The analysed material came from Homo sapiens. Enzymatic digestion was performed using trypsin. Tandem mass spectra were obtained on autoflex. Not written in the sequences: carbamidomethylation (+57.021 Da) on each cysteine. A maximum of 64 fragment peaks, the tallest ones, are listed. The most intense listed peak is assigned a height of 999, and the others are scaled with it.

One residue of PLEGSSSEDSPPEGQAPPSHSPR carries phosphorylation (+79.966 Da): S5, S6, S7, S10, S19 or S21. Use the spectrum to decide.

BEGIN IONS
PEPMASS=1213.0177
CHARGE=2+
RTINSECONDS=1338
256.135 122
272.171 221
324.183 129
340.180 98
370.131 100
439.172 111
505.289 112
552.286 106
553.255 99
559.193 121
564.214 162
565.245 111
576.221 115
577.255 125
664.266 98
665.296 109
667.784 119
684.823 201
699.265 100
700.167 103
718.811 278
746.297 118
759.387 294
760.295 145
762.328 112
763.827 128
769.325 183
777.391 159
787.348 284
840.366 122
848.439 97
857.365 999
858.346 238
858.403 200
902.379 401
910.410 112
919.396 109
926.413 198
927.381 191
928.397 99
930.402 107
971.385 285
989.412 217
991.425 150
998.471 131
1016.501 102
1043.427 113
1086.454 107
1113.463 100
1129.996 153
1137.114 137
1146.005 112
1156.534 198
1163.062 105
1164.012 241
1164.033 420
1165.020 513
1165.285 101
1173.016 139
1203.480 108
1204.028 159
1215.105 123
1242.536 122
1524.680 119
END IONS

The ion evidence from y3 at 439.172 and y4 at 576.221 matches a modified S21 and not a modification on S19. S21, not S10, is consistent with y13^2+ at 718.811, y7 at 857.365 and b10 at 989.412. The fragment evidence, b8 at 787.348, y7 at 857.365 and b9 at 902.379, agrees with S21 but not with S7. The modified residue is S21: PLEGSSSEDSPPEGQAPPSHS[Phospho]PR.

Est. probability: 0.98
Ion assignments: {"857.365": "y7", "1164.033": "precursor-H3PO4^2+", "902.379": "b9", "759.387": "y7-H3PO4", "971.385": "y18^2+", "787.348": "b8", "718.811": "y13^2+", "272.171": "y2", "989.412": "b10", "769.325": "b8-H2O", "1204.028": "precursor-H2O^2+", "1242.536": "y11", "559.193": "y4-NH3", "576.221": "y4", "1043.427": "y20^2+", "762.328": "y14^2+", "910.410": "y8-H2O", "439.172": "y3", "1086.454": "b11", "1113.463": "y10", "553.255": "b6-H2O", "928.397": "y8", "340.180": "b3"}